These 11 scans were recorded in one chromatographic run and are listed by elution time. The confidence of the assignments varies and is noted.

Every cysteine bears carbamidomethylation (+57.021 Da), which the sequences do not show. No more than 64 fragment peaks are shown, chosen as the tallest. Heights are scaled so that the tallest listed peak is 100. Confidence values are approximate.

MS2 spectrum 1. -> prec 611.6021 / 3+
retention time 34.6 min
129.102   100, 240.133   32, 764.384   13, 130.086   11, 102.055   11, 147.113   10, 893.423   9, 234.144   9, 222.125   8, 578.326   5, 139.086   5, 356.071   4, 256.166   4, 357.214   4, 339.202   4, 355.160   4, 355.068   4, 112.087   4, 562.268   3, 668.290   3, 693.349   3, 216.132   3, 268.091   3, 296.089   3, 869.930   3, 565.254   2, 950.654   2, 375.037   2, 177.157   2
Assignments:
y(1)+: 147.113
y(2)+: 234.144
y(5)+: 578.326
y(6)+: 693.349
y(7)+: 764.384
y(8)+: 893.423
y(10)++: 562.268
b(3)+: 357.214
y(1)-H2O+: 129.102
y(1)-NH3+: 130.086
y(2)-H2O+: 216.132
b(2)-H2O+: 240.133
b(3)-H2O+: 339.202
a(1)+: 102.055
immonium R-NH3: 112.087
Best hit: EKVAS(ph)DTEEADRTSSK (prob. 95%)

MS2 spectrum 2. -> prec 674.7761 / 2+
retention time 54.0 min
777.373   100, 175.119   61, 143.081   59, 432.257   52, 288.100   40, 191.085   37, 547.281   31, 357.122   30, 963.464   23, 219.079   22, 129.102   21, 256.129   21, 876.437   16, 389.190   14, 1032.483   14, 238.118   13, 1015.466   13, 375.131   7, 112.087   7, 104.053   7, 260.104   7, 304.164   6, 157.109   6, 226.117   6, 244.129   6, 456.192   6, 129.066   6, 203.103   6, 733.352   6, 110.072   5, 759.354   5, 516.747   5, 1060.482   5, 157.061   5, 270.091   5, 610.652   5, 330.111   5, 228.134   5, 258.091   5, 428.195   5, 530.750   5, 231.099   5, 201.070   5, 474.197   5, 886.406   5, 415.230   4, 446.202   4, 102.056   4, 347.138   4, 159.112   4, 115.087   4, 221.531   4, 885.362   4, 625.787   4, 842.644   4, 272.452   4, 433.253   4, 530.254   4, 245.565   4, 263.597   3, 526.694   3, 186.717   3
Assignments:
y(1)+: 175.119
y(2)+: 304.164
y(3)+: 432.257
y(4)+: 547.281
y(6)+: 777.373
y(6)++: 389.190
y(7)+: 876.437
y(8)+: 963.464
b(2)+: 219.079
y(1)-H2O+: 157.109
y(3)-NH3+: 415.230
y(4)-NH3+: 530.254
y(9)-H3PO4++: 516.747
b(2)-H2O+: 201.070
b(3)-H3PO4+: 288.100
b(4)-H3PO4+: 375.131
b(5)-H3PO4+: 474.197
a(2)+: 191.085
precursor-H3PO4++: 625.787
internal-TE-CO: 203.103
internal-TE: 231.099
internal-DK: 244.129
immonium E: 102.056
immonium M: 104.053
immonium R-NH3: 112.087
Best hit: SMS(ph)SVTEDKER (prob. 98%)

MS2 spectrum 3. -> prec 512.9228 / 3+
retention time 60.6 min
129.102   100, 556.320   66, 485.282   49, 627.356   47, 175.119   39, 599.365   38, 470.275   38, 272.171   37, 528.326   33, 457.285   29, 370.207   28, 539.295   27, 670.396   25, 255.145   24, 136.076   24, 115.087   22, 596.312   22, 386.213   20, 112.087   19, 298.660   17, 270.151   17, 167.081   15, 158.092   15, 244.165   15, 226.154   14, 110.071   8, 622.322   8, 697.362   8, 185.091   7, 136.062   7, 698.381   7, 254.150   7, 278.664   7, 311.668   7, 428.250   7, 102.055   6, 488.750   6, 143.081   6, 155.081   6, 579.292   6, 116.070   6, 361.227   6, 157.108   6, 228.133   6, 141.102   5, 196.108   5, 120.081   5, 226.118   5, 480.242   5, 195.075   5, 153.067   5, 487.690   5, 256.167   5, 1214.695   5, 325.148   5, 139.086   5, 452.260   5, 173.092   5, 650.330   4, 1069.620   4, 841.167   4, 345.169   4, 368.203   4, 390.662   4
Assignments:
y(1)+: 175.119
y(2)+: 272.171
y(4)+: 470.275
b(4)+: 386.213
b(5)+: 485.282
b(6)+: 556.320
b(6)++: 278.664
b(7)+: 627.356
y(1)-H2O+: 157.108
y(1)-NH3+: 158.092
y(2)-NH3+: 255.145
y(4)-H2O+: 452.260
b(4)-H2O+: 368.203
b(6)-NH3+: 539.295
b(6)-NH3++: 270.151
a(5)+: 457.285
a(6)+: 528.326
a(7)+: 599.365
internal-AA-CO: 115.087
internal-AA: 143.081
internal-AT-H2O: 155.081
internal-AT: 173.092
immonium R-NH3: 112.087
Best hit: RAASVAAATTS(ph)PTPR (prob. 98%)

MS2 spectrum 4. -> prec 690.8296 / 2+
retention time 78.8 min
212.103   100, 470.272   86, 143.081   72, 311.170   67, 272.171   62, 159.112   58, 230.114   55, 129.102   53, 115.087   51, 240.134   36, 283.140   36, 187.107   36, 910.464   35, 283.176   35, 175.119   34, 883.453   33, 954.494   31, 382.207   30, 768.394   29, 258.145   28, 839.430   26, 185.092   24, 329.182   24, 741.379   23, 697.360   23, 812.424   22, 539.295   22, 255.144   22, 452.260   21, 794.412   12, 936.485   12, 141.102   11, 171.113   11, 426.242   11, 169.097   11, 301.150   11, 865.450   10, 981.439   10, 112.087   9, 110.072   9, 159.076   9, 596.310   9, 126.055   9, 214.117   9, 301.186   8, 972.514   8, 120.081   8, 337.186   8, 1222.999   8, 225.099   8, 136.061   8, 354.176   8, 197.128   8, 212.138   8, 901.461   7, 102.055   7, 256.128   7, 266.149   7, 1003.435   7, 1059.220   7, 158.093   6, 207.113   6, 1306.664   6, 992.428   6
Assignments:
y(1)+: 175.119
y(2)+: 272.171
y(4)+: 470.272
y(9)+: 981.439
b(2)+: 143.081
b(3)+: 230.114
b(4)+: 329.182
y(1)-NH3+: 158.093
y(2)-NH3+: 255.144
y(4)-H2O+: 452.260
y(5)-H3PO4+: 539.295
y(8)-H3PO4+: 812.424
y(10)-H3PO4+: 954.494
b(3)-H2O+: 212.103
b(4)-H2O+: 311.170
b(5)-H2O+: 382.207
b(11)-H3PO4+: 910.464
a(2)+: 115.087
a(4)+: 301.186
internal-AS: 159.076
internal-SV-CO: 159.112
internal-SV-H2O: 169.097
internal-VA: 171.113
internal-SV: 187.107
internal-AAA: 214.117
internal-ASV-H2O: 240.134
internal-ASV: 258.145
immonium R-NH3: 112.087
Best hit: AASVAAATTS(ph)PTPR (prob. 85%); else AASVAAAT(ph)TSPTPR (prob. 10%)
Positional isomers that this scan does not fully resolve.

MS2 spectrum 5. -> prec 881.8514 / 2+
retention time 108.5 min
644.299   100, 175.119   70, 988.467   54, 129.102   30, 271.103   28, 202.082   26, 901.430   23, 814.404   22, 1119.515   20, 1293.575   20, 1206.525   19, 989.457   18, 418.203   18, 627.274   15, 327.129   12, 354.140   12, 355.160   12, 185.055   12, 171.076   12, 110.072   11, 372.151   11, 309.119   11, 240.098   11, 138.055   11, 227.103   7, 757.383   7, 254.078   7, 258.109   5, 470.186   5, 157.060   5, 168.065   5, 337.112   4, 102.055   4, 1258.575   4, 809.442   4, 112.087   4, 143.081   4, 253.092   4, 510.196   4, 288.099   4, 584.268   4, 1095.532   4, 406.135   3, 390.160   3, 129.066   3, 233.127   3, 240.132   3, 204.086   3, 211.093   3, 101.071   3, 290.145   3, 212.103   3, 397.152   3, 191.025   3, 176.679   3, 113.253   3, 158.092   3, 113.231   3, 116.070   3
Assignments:
y(1)+: 175.119
y(2)+: 290.145
y(3)+: 418.203
y(5)+: 644.299
y(6)+: 757.383
y(7)+: 814.404
y(8)+: 901.430
y(9)+: 988.467
y(10)+: 1119.515
y(12)+: 1293.575
b(2)+: 202.082
y(1)-NH3+: 158.092
y(5)-NH3+: 627.274
b(2)-NH3+: 185.055
b(3)-H3PO4+: 271.103
b(4)-H3PO4+: 372.151
internal-PE: 227.103
internal-EQ-H2O: 240.098
internal-EQ: 258.109
internal-PEQ: 355.160
internal-PEQD: 470.186
immonium Q: 101.071
immonium E: 102.055
immonium R-NH3: 112.087
Best hit: SNS(ph)TSSMSSGLPEQDR (prob. 85%); else SNST(ph)SSMSSGLPEQDR (prob. 10%); else SNSTS(ph)SMSSGLPEQDR (prob. 5%)
Positional isomers that this scan does not fully resolve.

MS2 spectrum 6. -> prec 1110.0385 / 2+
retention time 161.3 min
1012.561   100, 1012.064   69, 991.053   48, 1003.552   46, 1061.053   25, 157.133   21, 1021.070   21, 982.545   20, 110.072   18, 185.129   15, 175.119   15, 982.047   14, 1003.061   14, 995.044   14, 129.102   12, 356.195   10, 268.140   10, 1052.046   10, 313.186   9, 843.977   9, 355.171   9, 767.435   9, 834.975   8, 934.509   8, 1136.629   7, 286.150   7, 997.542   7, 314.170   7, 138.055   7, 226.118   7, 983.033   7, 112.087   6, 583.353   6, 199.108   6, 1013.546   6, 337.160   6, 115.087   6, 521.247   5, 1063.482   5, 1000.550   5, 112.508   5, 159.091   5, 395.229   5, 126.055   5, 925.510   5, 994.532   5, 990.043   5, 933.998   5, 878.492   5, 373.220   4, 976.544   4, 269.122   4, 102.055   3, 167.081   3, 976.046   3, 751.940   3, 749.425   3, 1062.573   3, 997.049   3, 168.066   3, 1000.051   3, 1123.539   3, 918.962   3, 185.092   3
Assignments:
y(1)+: 175.119
y(3)+: 373.220
y(5)+: 583.353
y(7)+: 767.435
y(11)+: 1136.629
y(14)++: 751.940
b(2)+: 286.150
y(3)-NH3+: 356.195
y(7)-H2O+: 749.425
y(10)-NH3+: 1062.573
y(16)-H3PO4++: 834.975
b(2)-H2O+: 268.140
b(2)-NH3+: 269.122
b(3)-H3PO4+: 355.171
a(1)+: 102.055
precursor-H3PO4++: 1061.053
immonium R-NH3: 112.087
Best hit: ERS(ph)PS(ph)PLRGNVVPSPLPTR (prob. 90%)

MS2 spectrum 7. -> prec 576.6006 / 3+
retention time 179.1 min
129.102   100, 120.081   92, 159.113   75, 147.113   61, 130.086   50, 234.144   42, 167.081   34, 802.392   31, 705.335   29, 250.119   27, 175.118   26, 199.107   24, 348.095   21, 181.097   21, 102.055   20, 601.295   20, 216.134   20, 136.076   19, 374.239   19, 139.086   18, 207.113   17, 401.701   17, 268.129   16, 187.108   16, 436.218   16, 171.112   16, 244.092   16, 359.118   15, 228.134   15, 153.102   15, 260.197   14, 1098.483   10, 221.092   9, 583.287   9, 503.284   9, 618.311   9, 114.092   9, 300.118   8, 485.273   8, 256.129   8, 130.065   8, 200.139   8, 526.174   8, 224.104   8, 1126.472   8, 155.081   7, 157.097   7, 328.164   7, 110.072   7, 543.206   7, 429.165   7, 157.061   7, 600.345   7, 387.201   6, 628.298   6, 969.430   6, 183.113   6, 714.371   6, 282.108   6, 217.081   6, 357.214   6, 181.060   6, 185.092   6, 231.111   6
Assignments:
y(1)+: 147.113
y(2)+: 260.197
y(3)+: 374.239
y(4)+: 503.284
y(5)+: 618.311
y(6)+: 705.335
y(7)+: 802.392
y(7)++: 401.701
b(2)+: 187.108
y(1)-H2O+: 129.102
y(1)-NH3+: 130.086
y(3)-NH3+: 357.214
y(4)-H2O+: 485.273
b(3)-H3PO4+: 256.129
b(6)-H3PO4+: 601.295
a(2)+: 159.113
internal-PS-CO: 157.097
internal-PS-H2O: 167.081
internal-PT-CO: 171.112
internal-PT-H2O: 181.097
internal-PS: 185.092
internal-PT: 199.107
internal-LN-CO: 200.139
internal-LN: 228.134
internal-EN: 244.092
internal-PSD-H2O: 282.108
internal-PSD: 300.118
internal-DEN: 359.118
internal-PSDE: 429.165
internal-PSDEN: 543.206
immonium E: 102.055
immonium F: 120.081
Best hit: SVS(ph)PTFLNPSDENLK (prob. 85%); else SVSPT(ph)FLNPSDENLK (prob. 10%)
Positional isomers that this scan does not fully resolve.

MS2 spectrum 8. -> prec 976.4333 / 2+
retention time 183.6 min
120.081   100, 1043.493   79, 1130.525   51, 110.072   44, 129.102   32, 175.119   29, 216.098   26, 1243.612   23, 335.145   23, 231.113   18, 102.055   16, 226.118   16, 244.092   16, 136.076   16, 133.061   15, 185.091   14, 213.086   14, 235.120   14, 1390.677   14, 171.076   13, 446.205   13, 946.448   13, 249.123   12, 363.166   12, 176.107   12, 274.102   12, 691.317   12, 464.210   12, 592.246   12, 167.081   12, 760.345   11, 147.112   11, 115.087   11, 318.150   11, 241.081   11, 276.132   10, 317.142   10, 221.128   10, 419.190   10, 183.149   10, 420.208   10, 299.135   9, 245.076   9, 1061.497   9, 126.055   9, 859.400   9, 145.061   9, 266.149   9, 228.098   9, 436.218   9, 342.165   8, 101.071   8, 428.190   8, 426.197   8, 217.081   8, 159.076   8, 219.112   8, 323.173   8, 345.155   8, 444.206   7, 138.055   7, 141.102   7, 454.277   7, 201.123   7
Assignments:
y(1)+: 175.119
y(2)+: 335.145
y(4)+: 592.246
y(5)+: 691.317
b(2)+: 249.123
b(5)+: 464.210
y(6)-H3PO4+: 760.345
y(7)-H3PO4+: 859.400
y(8)-H3PO4+: 946.448
y(9)-H3PO4+: 1043.493
y(10)-H3PO4+: 1130.525
y(11)-H3PO4+: 1243.612
b(2)-H2O+: 231.113
b(3)-H2O+: 318.150
b(5)-H2O+: 446.205
b(14)-H3PO4+: 1390.677
a(2)+: 221.128
a(5)+: 436.218
internal-SG: 145.061
internal-SP-H2O: 167.081
internal-SP: 185.091
internal-LS: 201.123
internal-SGA: 216.098
internal-AF: 219.112
internal-GAF: 276.132
internal-TSGA: 317.142
internal-SGAF: 363.166
immonium Q: 101.071
immonium E: 102.055
immonium F: 120.081
Best hit: FTSGAFLSPSVS(ph)VQECR (prob. 95%)

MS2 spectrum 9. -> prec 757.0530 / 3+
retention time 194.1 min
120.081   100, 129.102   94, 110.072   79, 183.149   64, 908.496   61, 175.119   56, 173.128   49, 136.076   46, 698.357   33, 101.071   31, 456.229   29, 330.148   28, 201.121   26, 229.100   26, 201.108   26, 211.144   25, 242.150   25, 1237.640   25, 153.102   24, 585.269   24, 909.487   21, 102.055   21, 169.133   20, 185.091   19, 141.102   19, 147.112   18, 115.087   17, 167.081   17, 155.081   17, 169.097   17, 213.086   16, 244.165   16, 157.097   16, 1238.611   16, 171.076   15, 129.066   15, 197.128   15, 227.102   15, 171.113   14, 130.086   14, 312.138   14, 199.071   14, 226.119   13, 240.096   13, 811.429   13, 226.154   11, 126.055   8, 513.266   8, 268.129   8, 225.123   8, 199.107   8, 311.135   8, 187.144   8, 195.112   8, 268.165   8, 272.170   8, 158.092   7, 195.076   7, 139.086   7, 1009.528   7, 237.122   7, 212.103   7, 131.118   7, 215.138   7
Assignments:
y(1)+: 175.119
y(4)+: 456.229
y(5)+: 585.269
y(6)+: 698.357
y(7)+: 811.429
y(8)+: 908.496
y(9)+: 1009.528
y(11)+: 1237.640
b(2)+: 242.150
y(1)-NH3+: 158.092
b(2)-NH3+: 225.123
internal-PMT-H2O: 312.138
internal-PMT: 330.148
immonium Q: 101.071
immonium E: 102.055
immonium H: 110.072
Best hit: IQQALTS(ph)PLPMTPILEGSHR (prob. 65%); else IQQALT(ph)SPLPMTPILEGSHR (prob. 20%)
Positional isomers that this scan does not fully resolve.

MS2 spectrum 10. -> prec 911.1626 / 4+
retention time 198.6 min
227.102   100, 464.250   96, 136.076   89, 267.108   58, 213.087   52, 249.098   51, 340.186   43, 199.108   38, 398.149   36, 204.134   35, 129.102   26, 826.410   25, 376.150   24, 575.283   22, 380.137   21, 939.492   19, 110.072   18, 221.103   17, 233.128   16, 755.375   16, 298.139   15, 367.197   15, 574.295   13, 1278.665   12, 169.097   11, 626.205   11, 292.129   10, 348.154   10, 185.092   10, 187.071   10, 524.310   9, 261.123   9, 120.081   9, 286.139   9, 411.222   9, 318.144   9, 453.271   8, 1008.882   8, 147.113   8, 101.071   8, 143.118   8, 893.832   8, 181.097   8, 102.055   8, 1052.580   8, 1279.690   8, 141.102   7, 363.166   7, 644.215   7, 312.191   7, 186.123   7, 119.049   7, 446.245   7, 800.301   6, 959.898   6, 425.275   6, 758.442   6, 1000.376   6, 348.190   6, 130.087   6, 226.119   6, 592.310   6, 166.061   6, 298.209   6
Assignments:
y(1)+: 147.113
y(2)+: 204.134
y(3)+: 367.197
y(4)+: 464.250
y(5)+: 592.310
y(6)+: 755.375
y(7)+: 826.410
y(8)+: 939.492
y(9)+: 1052.580
y(11)+: 1278.665
b(2)+: 267.108
b(3)+: 398.149
b(5)+: 644.215
b(7)+: 800.301
b(17)++: 1008.882
y(1)-H2O+: 129.102
y(1)-NH3+: 130.087
y(2)-H2O+: 186.123
y(5)-NH3+: 575.283
b(2)-H2O+: 249.098
b(3)-H2O+: 380.137
b(5)-H2O+: 626.205
b(15)-H2O++: 893.832
b(17)-H3PO4++: 959.898
b(17)-NH3++: 1000.376
a(1)+: 102.055
internal-AP-CO: 141.102
internal-AP: 169.097
internal-PD-CO: 185.092
internal-PE-CO: 199.108
internal-PD: 213.087
internal-QP: 226.119
internal-PE: 227.102
internal-PY-CO: 233.128
internal-PY: 261.123
internal-YQ: 292.129
internal-APE: 298.139
internal-PYG: 318.144
internal-PEI: 340.186
internal-YIA: 348.190
internal-AYQ: 363.166
internal-PDY: 376.150
internal-IAPE: 411.222
internal-PEII: 453.271
internal-PEIIA: 524.310
immonium Q: 101.071
immonium H: 110.072
immonium F: 120.081
immonium Y: 136.076
Best hit: EHMMDGVTTRTFCGT(ph)PDYIAPEIIAYQPYGK (prob. 45%); else EHMMDGVT(ph)TRTFCGTPDYIAPEIIAYQPYGK (prob. 20%); else EHMMDGVTTRT(ph)FCGTPDYIAPEIIAYQPYGK (prob. 15%); else EHMMDGVTT(ph)RTFCGTPDYIAPEIIAYQPYGK (prob. 15%)
Positional isomers that this scan does not fully resolve.

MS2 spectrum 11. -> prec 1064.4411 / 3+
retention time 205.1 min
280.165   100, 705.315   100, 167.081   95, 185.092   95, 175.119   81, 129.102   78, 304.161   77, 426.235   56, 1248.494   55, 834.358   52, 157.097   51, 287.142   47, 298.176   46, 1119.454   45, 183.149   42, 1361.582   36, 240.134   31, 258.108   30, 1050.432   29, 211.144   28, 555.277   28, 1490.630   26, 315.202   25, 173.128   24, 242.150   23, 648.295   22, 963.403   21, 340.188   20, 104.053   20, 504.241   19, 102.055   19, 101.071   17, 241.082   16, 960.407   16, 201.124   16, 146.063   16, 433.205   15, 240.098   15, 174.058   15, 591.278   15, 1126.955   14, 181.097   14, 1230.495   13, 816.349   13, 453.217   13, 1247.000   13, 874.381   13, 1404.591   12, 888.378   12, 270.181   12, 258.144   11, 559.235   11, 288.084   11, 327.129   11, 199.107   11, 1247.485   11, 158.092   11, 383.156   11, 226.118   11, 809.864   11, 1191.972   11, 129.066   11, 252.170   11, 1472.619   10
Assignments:
y(1)+: 175.119
y(2)+: 304.161
y(3)+: 433.205
y(4)+: 504.241
y(5)+: 591.278
y(6)+: 648.295
y(7)+: 705.315
y(8)+: 834.358
y(9)+: 963.403
y(10)+: 1050.432
b(1)+: 174.058
b(2)+: 287.142
y(1)-NH3+: 158.092
y(8)-H2O+: 816.349
y(11)-H3PO4+: 1119.454
y(12)-H3PO4+: 1248.494
y(13)-H3PO4+: 1361.582
y(14)-H3PO4+: 1490.630
y(15)-H3PO4++: 809.864
y(16)-H3PO4++: 874.381
y(18)-H3PO4++: 960.407
y(21)-H3PO4++: 1126.955
b(4)-H2O+: 453.217
a(1)+: 146.063
internal-PS-CO: 157.097
internal-PS-H2O: 167.081
internal-SL-CO: 173.128
internal-LP-CO: 183.149
internal-PS: 185.092
internal-SL: 201.124
internal-LP: 211.144
internal-QE-H2O: 240.098
internal-EK-H2O: 240.134
internal-LQ: 242.150
internal-QE: 258.108
internal-EK: 258.144
internal-LPS-H2O: 280.165
internal-DGD: 288.084
internal-LPS: 298.176
internal-PSLQ: 426.235
internal-PSLQE: 555.277
immonium Q: 101.071
immonium E: 102.055
immonium M: 104.053
Best hit: (ac)-MLPSLQESMDGDEKELES(ph)SEEGGSAEER (prob. 90%); else (ac)-MLPSLQESMDGDEKELESS(ph)EEGGSAEER (prob. 5%)
Positional isomers that this scan does not fully resolve.

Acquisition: The sample originates from Homo sapiens. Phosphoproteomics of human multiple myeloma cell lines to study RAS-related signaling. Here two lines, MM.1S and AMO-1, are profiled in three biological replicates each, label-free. Recorded for this sample: health: multiple myeloma; strain: MM.1S; extract: phosphopeptide enrichment (Fe3+-IMAC). Peptides were produced with trypsin as the protease. Instrument: Q Exactive Plus, HCD.